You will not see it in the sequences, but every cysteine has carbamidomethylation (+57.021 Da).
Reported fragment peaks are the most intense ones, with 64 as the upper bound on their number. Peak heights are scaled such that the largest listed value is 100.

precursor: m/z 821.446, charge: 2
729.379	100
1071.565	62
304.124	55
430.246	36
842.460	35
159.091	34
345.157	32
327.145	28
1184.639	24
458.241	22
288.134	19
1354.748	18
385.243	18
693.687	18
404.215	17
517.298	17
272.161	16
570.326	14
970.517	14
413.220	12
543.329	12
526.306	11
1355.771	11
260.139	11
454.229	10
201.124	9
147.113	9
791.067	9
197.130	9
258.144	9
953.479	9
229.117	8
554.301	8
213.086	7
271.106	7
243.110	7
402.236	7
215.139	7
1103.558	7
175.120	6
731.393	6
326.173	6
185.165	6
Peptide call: WTGLITQLPDIQEK
Confidence: 0.99
Other possibilities: n/a
Formula: C75H120N18O23 | Theoretical neutral mass: 1640.8774 Da | Bond coverage: 10 of 13 | Measured neutral mass: 1640.877 Da | Residues the ladder does not order: W1-T2, P9-D10, Q12-E13
Annotation:
  147.11 y1
  159.09 imm W
  197.13 int(IT-H2O)
  201.12 int(DI-CO)
  213.09 int(PD)
  215.14 int(IT)
  229.12 int(DI)
  258.14 y2-H2O
  260.14 a2
  272.16 int(TGL)
  288.13 b2
  326.17 int(LPD)
  327.15 b3-H2O
  345.16 b3
  385.24 int(TGLI)
  404.22 y3
  413.22 y7-NH3++
  430.25 a4
  454.23 int(QLPD)
  458.24 b4
  517.30 y4
  729.38 y6
  842.46 y7
  970.52 y8
  1071.57 y9
  1184.64 y10
  1354.75 y12

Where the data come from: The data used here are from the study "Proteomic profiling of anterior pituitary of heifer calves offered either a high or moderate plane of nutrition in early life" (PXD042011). Sample origin: Bos taurus. The study asks how an enhanced plane of nutrition in early life affects the anterior pituitary proteome of heifer calves. Calves were fed a high or moderate plane of nutrition from 3 to 21 weeks of age. Anterior pituitary tissue was then harvested for label-free proteomics. Conditions of this sample: material: anterior pituitary; time: 21 weeks of age. The enzyme used for digestion was trypsin. Mass spectrometer: Q Exactive HF. Fragmentation method: HCD.